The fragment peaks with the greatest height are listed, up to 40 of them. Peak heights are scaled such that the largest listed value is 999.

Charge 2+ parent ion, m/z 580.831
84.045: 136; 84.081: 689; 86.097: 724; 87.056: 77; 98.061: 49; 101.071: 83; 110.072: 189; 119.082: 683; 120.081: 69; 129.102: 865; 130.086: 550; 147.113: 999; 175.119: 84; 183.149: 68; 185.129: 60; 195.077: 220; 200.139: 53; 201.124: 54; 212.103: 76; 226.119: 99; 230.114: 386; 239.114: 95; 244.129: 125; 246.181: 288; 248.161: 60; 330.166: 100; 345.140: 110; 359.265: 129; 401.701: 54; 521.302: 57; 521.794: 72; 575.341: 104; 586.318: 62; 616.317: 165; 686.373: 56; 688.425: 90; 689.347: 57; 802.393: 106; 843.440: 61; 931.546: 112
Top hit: TQDKITDIVK (0.99)
Modifications: none
Calculated mass: 1159.6449 Da
Share of listed intensity explained: 73%
Bonds covered: 7 of 9
Precursor neutral mass: 1159.647 Da
Labelled peaks: 84.05: imm(Q-NH3) | 84.08: imm(K-NH3) | 86.10: imm(L/I) | 101.07: imm(Q) | 129.10: y1-H2O | 130.09: y1-NH3 | 147.11: y1 | 212.10: b2-H2O | 230.11: b2 | 244.13: internal-DK | 246.18: y2 | 330.17: internal-ITD | 345.14: b3 | 359.27: y3 | 401.70: b7^2 | 521.30: y9-H2O^2 | 521.79: y9-NH3^2 | 575.34: y5 | 586.32: b5 | 688.43: y6 | 802.39: b7 | 931.55: y8

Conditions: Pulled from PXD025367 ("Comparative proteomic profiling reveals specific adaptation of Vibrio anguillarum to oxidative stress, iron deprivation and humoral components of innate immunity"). Protease for the digest: trypsin. Run on Q Exactive, fragmented with HCD.